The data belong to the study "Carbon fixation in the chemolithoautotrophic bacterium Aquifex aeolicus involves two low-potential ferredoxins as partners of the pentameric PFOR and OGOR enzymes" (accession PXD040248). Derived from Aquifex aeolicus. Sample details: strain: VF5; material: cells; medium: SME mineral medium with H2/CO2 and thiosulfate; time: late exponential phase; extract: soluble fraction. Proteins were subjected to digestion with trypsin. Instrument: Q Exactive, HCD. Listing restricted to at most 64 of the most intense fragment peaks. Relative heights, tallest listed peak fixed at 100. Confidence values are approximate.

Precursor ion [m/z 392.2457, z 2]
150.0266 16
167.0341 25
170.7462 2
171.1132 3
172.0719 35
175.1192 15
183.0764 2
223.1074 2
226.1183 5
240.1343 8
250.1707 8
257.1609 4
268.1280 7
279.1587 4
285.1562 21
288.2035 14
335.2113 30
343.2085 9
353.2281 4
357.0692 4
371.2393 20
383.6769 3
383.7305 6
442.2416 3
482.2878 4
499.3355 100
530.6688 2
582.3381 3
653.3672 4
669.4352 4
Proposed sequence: NGIPVRK [0.65]
Precursor neutral mass: 782.477 Da
Peak identities:
mz,ion
171.1132,GI internal
172.0719,b2
250.1707,y4^2
257.1609,a3
268.1280,b3-NH3
285.1562,b3
353.2281,PVR internal
383.7305,prec-NH3^2
499.3355,y4
669.4352,y6